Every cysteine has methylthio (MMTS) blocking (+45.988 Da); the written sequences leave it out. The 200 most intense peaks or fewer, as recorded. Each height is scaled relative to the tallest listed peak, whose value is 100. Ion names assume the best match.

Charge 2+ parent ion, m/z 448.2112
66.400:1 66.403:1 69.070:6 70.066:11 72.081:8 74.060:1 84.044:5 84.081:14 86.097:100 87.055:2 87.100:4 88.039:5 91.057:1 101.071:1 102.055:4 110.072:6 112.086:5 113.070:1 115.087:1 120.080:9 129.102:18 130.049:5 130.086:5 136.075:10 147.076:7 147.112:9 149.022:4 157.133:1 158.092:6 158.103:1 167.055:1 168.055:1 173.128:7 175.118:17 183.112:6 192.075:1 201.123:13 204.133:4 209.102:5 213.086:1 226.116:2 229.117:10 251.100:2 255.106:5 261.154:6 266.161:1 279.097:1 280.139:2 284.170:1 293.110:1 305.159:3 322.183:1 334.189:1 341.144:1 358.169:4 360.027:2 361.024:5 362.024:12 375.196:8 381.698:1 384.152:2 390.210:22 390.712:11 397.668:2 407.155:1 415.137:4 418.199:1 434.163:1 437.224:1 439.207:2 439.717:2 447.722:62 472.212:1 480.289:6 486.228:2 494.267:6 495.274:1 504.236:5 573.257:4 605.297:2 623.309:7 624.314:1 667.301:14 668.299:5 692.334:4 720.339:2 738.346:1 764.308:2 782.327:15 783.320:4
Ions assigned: 147.112 is y1 +K, 261.154 is y2 +N, 375.196 is y3 +N, 504.236 is y4 +E, 667.301 is y5 +Y, 782.327 is y6 +D, 229.117 is b2 +ID, 129.102 is y1-H2O, 130.086 is y1-NH3, 358.169 is y3-NH3, 486.228 is y4-H2O, 764.308 is y6-H2O, 201.123 is a2, 439.207 is prec-H2O 2+, 251.100 is int. DY-CO, 279.097 is int. DY, 293.110 is int. YE, 407.155 is int. YEN, 84.044 is E-H2O immonium, 84.081 is K-NH3 immonium, 86.097 is L/I immonium, 87.055 is N immonium, 88.039 is D immonium, 102.055 is E immonium, 136.075 is Y immonium, 87.100 is L/I immonium M+1, 668.299 is y5 M+1
Ranking:
- IDYENNK (prob. 0.99)
Mods: none | Elemental formula: C38H58N10O15 | Monoisotopic mass: 894.4083 Da | Precursor mass error: -0.5 ppm | Source protein: Glutamine--fructose-6-phosphate aminotransferase [isomerizing] (GFA1, P14742) | Protein positions: 375-381 | Taxon: Saccharomyces cerevisiae | Observed mass: 894.408 Da | Stretches of unproven order: none

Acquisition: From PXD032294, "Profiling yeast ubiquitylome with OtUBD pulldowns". The analysed material came from Saccharomyces cerevisiae. Digestion was done with trypsin. These spectra were measured on Q Exactive.